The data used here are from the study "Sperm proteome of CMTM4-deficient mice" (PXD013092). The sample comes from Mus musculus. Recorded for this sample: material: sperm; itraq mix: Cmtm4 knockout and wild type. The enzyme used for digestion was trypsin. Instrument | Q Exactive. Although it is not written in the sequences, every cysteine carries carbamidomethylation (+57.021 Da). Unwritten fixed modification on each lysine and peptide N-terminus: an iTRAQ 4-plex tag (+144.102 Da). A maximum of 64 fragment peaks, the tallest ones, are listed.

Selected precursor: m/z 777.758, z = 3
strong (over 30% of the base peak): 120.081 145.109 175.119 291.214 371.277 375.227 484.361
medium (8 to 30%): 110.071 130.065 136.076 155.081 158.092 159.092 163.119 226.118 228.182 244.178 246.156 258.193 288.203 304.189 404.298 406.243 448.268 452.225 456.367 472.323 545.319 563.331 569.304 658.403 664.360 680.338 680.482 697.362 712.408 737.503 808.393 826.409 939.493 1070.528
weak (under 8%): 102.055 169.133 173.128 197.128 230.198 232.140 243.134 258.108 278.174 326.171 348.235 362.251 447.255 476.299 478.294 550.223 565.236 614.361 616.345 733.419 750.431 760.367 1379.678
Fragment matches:
| m/z | ion |
|---|---|
| 291.214 | y1 |
| 406.243 | y2 |
| 569.304 | y3 |
| 697.362 | y4 |
| 826.409 | y5 |
| 939.493 | y6 |
| 1070.528 | y7 |
| 258.193 | b1 |
| 371.277 | b2 |
| 484.361 | b3 |
| 680.482 | b5 |
| 737.503 | b6 |
| 680.338 | y4-17 |
| 808.393 | y5-18 |
| 230.198 | a1 |
| 456.367 | a3 |
| 155.081 | GP internal |
| 169.133 | PV-28 internal |
| 197.128 | PV internal |
| 226.118 | GPA internal |
| 243.134 | LE internal |
| 258.108 | EQ internal |
| 102.055 | immonium E |
| 136.076 | immonium Y |
| 145.109 | tag ion |
Assignment: LILPVGPAGGNQMLEQYDK
ID confidence: 0.99
Modified residues: only the fixed ones; Chemical formula: C99[13C]6H171N25[15N]2O30S; Monoisotopic mass: 2330.2548 Da; Intensity explained: 55%; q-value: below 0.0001; Taxon: Mus musculus; Measured neutral mass: 2330.252 Da; Order taken from the database: P4-V5, P7-Q12